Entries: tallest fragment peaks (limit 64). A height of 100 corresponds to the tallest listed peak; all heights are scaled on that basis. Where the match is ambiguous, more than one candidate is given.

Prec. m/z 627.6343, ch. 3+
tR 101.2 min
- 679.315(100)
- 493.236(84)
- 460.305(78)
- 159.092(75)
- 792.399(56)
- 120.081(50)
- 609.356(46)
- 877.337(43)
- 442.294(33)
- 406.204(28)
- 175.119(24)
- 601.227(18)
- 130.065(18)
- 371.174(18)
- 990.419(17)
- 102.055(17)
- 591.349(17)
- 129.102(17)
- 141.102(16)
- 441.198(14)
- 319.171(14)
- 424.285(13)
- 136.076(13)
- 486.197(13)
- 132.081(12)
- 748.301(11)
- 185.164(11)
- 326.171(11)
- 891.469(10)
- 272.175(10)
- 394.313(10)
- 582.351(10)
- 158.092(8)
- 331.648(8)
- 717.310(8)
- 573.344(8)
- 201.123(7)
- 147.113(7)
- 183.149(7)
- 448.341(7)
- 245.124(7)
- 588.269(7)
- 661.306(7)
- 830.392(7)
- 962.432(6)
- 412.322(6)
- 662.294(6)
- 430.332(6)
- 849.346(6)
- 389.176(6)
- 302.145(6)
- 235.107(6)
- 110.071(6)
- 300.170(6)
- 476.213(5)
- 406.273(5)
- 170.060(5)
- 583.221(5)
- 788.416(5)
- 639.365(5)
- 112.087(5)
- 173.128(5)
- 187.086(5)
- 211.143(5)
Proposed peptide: C[Carbamidomethyl]PLDDFELVLWSSGSR
Confidence: 0.99
Other possibilities: -
Modifications: carbamidomethylation on C1
Elemental formula: C83H125N21O27S
Theoretical neutral mass: 1879.8774 Da
Intensity explained: 65%
Backbone bonds with an ion: 12 of 15
From protein: DNA topoisomerase 3-beta-1 (TOP3B, O95985)
Species: Homo sapiens
Peak annotations: {"175.119": "y(1)", "319.171": "y(3)", "406.204": "y(4)", "493.236": "y(5)", "679.315": "y(6)", "792.399": "y(7)", "891.469": "y(8)", "371.174": "b(3)", "486.197": "b(4)", "601.227": "b(5)", "748.301": "b(6)", "877.337": "b(7)", "990.419": "b(8)", "158.092": "y(1)-NH3", "245.124": "y(2)-NH3", "302.145": "y(3)-NH3", "389.176": "y(4)-NH3", "476.213": "y(5)-NH3", "661.306": "y(6)-H2O", "662.294": "y(6)-NH3", "331.648": "y(6)-NH3 2+", "583.221": "b(5)-H2O", "849.346": "a(7)", "962.432": "a(8)", "183.149": "int. PL-CO", "211.143": "int. PL", "272.175": "int. LW-CO", "300.170": "int. LW", "326.171": "int. PLD", "441.198": "int. PLDD", "588.269": "int. PLDDF", "717.310": "int. PLDDFE", "102.055": "imm(E)", "112.087": "imm(R-NH3)", "120.081": "imm(F)", "159.092": "imm(W)"}

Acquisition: The sample is from Homo sapiens. Sample details: material: colon tissue; method: LC-MS/MS, Q Exactive HF. The proteins were cleaved with trypsin. Fragmentation: HCD.